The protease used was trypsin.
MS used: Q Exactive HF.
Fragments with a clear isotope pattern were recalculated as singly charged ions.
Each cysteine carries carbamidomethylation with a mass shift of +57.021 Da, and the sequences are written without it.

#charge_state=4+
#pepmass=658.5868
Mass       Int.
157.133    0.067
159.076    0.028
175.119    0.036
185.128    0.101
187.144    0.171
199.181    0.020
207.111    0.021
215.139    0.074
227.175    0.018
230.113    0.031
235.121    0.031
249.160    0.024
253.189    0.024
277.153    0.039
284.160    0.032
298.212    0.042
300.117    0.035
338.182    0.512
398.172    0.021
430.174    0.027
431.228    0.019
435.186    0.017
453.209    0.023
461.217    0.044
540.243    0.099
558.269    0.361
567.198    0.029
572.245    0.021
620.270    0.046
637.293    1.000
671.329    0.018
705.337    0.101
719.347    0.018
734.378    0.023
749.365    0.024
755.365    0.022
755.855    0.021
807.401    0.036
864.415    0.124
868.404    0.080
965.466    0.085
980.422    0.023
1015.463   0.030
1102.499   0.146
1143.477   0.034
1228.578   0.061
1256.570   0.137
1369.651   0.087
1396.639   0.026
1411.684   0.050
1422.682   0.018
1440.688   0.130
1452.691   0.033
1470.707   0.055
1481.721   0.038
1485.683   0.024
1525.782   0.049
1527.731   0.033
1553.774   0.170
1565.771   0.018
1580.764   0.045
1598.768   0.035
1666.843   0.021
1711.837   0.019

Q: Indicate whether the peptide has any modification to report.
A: No reportable modification.

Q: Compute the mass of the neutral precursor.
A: 2630.318 Da; that is (m/z − 1.00728) times 4.

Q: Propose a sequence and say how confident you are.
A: ALIPHCGDGKDLYIITGAVPSDYR, 99%

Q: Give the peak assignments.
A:
637.293  y5
338.182  y2
187.144  internal IT-CO
1553.774  b14
1440.688  b13
185.128  b2
540.243  y4
965.466  y9
215.139  internal IT
157.133  a2
1525.782  a14
620.270  y5-NH3
461.217  b9 2+
298.212  b3
277.153  internal LY
807.401  y7
175.119  y1
300.117  internal PSD
284.160  internal VPS
230.113  internal TGA
567.198  internal PHCGD
159.076  internal TG
249.160  internal LY-CO
453.209  y3
199.181  internal LI-CO
1422.682  b13-H2O
227.175  internal LI
1565.771  y14-NH3

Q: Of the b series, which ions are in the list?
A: b2, b3, b9, b13 and b14.